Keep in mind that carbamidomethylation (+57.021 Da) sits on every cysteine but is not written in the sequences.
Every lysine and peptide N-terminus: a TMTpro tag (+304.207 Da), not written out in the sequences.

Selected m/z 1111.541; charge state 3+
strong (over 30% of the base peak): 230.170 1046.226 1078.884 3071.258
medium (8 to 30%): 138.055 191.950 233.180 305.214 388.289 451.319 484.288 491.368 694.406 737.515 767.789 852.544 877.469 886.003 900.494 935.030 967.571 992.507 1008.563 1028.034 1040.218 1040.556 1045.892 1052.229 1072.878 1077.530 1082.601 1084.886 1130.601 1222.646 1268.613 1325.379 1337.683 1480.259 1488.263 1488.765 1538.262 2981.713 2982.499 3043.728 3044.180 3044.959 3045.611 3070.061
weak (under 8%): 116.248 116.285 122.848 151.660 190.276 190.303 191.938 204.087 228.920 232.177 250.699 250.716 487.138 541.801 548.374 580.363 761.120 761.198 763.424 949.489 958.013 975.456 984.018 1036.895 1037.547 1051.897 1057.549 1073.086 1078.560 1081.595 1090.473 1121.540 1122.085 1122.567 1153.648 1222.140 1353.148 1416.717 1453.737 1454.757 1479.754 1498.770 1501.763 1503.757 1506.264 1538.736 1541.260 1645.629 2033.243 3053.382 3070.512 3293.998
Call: KDDDAS(ph)DKVFEDNS(ph)NEK (confidence 0.99)
Modified residues: phosphorylation on S6 and phosphorylation on S14
Chemical formula: C111[13C]28H224N26[15N]8O54P2
Monoisotopic mass: 3331.6005 Da
Intensity explained: 34%
Cleavages seen: 13 of 16
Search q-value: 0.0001
Protein: 17S U2 SnRNP complex component HTATSF1 (Htatsf1, Q8BGC0)
Protein positions: 692-708
Taxon: Mus musculus
Fragment annotation:
- cleaved tag, 305.21
- y1, 451.32
- b3 2+, 484.29
- b4 2+, 541.80
- y2, 580.36
- y3, 694.41
- b1, 737.52
- y4-H3PO4, 763.42
- b2, 852.54
- y5-H3PO4, 877.47
- y10-H3PO4 2+, 900.49
- b9-H3PO4 2+, 935.03
- y10 2+, 949.49
- y11-H3PO4 2+, 958.01
- b3, 967.57
- y5, 975.46
- b9 2+, 984.02
- y6-H3PO4, 992.51
- b10-H3PO4 2+, 1008.56
- b10 2+, 1057.55
- b11-H3PO4 2+, 1073.09
- parent-H3PO4 3+, 1078.88
- b4, 1082.60
- y6, 1090.47
- y7-H3PO4, 1121.54
- b11 2+, 1122.09
- b12-H3PO4 2+, 1130.60
- b5, 1153.65
- b6-H3PO4, 1222.65
- y8-H3PO4, 1268.61
- b7-H3PO4, 1337.68

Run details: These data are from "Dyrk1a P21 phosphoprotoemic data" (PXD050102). The biological source of the sample is Mus musculus. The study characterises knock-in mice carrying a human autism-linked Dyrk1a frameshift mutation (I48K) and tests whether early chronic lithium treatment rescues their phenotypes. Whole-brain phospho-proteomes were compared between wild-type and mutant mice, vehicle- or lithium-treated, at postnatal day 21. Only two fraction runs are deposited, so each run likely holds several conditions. Experimental condition: material: whole brain; time: postnatal day 21; extract: phosphopeptide immunoaffinity enrichment. Cleaved with trypsin. These are HCD spectra acquired on Orbitrap Fusion.